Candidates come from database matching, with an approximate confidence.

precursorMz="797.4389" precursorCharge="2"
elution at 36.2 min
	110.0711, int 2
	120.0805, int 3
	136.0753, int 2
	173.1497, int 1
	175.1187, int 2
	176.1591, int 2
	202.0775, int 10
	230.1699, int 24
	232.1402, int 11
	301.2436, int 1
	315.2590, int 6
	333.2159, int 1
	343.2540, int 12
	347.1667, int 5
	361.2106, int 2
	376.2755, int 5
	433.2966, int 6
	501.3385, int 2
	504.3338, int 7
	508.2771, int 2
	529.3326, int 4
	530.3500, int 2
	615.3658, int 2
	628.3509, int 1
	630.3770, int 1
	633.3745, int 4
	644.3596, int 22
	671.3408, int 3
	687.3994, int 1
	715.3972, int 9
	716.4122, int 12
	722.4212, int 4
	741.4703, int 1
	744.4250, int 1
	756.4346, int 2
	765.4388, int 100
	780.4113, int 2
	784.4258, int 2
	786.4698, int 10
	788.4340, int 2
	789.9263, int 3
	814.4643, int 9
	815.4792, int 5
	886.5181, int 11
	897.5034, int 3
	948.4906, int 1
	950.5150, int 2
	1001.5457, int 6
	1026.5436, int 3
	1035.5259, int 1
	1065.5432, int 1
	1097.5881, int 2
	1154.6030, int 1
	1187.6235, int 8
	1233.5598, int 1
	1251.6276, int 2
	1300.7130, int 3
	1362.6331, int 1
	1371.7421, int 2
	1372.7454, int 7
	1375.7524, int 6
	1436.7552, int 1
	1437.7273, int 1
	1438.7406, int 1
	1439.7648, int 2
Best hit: (+229.16)-LWDAVM(+15.99)EAGK(+229.16) (near certain)
Modified residues: a TMT 6/10/11-plex tag on the N-terminus, oxidation on M6 and a TMT 6/10/11-plex tag on K10; Molecular formula: C66[13C]8H118N14[15N]2O20S; Calculated mass: 1592.8638 Da; Precursor mass error: -0.4 ppm; Share of listed intensity explained: 75%; Bonds covered: 9 of 9; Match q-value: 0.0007; From protein: Aminomethyltransferase (gcvT, A0A411DM20); Order taken from the database: none
Interpreted peaks: prec-64(2+) = 765.4388, whole tag = 230.1699, b3 = 644.3596, b1 = 343.2540, y5-64 = 716.4122, y7-64 = 886.5181, a5 = 786.4698, b4 = 715.3972, b5 = 814.4643, y9-64 = 1187.6235, y3 = 504.3338, a1 = 315.2590, y2 = 433.2966, y8-64 = 1001.5457, y6-64 = 815.4792, y1 = 376.2755, b2 = 529.3326, y4 = 633.3745, b7-64 = 1026.5436, b6-64 = 897.5034, y7 = 950.5150, prec-18(2+) = 788.4340, a2 = 501.3385, y4-18 = 615.3658, y5 = 780.4113, b8-64 = 1097.5881, y9 = 1251.6276, y8 = 1065.5432, b9-64 = 1154.6030, a4 = 687.3994

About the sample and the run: The sample was obtained from Chryseobacterium sp. P567. Experimental condition: strain: WX1; material: cells; time: 24 h; medium: doxycycline degradation medium. Digestion of the proteins employed trypsin. Instrument: Orbitrap Exploris 480; fragmentation: HCD.